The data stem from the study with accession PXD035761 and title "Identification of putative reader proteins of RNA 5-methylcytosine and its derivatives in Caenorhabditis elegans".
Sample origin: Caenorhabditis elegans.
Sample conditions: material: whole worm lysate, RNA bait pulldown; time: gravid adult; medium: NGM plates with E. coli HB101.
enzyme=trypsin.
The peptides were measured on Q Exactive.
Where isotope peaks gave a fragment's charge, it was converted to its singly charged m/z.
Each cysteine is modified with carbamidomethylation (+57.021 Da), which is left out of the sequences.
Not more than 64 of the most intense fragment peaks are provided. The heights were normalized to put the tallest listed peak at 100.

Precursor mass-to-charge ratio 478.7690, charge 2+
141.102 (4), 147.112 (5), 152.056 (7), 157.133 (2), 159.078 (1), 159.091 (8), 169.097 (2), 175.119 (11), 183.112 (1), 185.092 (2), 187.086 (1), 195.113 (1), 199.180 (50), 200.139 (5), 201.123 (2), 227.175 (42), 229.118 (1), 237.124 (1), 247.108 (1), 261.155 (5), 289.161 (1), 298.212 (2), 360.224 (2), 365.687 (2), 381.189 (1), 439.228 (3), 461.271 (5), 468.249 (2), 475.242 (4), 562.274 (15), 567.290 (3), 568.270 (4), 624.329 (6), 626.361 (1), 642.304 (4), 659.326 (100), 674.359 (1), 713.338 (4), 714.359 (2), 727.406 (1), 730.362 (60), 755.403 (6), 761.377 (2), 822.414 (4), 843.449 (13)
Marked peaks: internal AP-CO = 141.102, imm W = 159.091, internal AP = 169.097, y1 = 175.119, internal PS = 185.092, a2 = 199.180, b2 = 227.175, y2 = 289.161, b3 = 298.212, y6 2+ = 365.687, y3 = 475.242, y4 = 562.274, y5-NH3 = 642.304, y5 = 659.326, y6-NH3 = 713.338, y6 = 730.362, y7 = 843.449
Leading candidate: ILAPSWNR
Certainty: 0.99
Calculated monoisotopic mass: 955.5240 Da; Precursor error: -0.5 ppm; Protein: Glucose-6-phosphate 1-dehydrogenase (gspd-1, Q27464); Protein positions: 226-233; Protein's organism: Caenorhabditis elegans; Measured neutral mass: 955.523 Da; Order taken from the database: none